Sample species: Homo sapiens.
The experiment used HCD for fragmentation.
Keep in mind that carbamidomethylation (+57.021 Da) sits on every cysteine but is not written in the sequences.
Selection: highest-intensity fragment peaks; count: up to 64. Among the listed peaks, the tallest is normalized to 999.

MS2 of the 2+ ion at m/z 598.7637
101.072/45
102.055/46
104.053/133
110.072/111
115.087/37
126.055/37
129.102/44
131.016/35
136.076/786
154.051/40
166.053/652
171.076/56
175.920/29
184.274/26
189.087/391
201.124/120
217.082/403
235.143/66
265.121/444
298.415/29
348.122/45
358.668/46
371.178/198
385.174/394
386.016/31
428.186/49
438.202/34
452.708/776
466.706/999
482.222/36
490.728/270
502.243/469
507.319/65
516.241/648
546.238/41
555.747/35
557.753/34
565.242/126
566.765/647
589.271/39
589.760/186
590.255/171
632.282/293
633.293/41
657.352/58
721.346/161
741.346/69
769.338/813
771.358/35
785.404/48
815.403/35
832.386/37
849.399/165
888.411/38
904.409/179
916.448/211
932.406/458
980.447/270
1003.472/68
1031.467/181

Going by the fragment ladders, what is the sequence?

With a charge of 2+, the precursor at m/z 598.7637 amounts to 1195.513 Da as a neutral molecule.

Reading the y ions from the C-terminus, with water plus a proton (19.018) as the start:
y1 166.053: +147.035 = M(+15.99)
y2 265.121: +99.068 = V
y3 428.186: +163.065 = Y
y4 565.242: +137.056 = H
y5 721.346: +156.104 = R
y6 849.399: +128.053 = Q
y7 980.447: +131.048 = M
Taking the last y ion from MH+ leaves 216.07 = a gap that could be D + T, or E + S

Stepping through the b ions from the N-terminus, beginning from a proton (1.007):
b2 217.082: +216.075 = a gap that could be D + T, or E + S
b3 348.122: +131.040 = M
b5 632.282: +284.160 = a gap that could be Q + R
b6 769.338: +137.056 = H
b7 932.406: +163.068 = Y
b8 1031.467: +99.061 = V
Step from the final b ion to the whole peptide (MH+ - H2O): 147.04 = M(+15.99)

Result: <216.075>MQRHYVM[Oxidation], incomplete where a mass is shown.

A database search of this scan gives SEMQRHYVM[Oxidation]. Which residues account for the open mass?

SE weighs 216.075, for the gap of 216.075.
The whole peptide comes to 1195.511 Da, against 1195.513 measured.

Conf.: 99%
Labelled peaks:
101.072 → imm Q
102.055 → imm E
104.053 → imm M
110.072 → imm H
136.076 → imm Y
166.053 → y(1)
189.087 → a(2)
201.124 → y(2)-CH4SO
217.082 → b(2)
265.121 → y(2)
348.122 → b(3)
385.174 → b(6)^2+
428.186 → y(3)
466.706 → b(7)^2+
490.728 → y(7)^2+
516.241 → b(8)^2+
546.238 → y(8)-H2O^2+
565.242 → y(4)
566.765 → prec-CH4SO^2+
589.760 → prec-H2O^2+
590.255 → prec-NH3^2+
632.282 → b(5)
721.346 → y(5)
741.346 → a(6)
769.338 → b(6)
785.404 → y(6)-CH4SO
832.386 → y(6)-NH3
849.399 → y(6)
904.409 → a(7)
916.448 → y(7)-CH4SO
932.406 → b(7)
980.447 → y(7)
1003.472 → a(8)
1031.467 → b(8)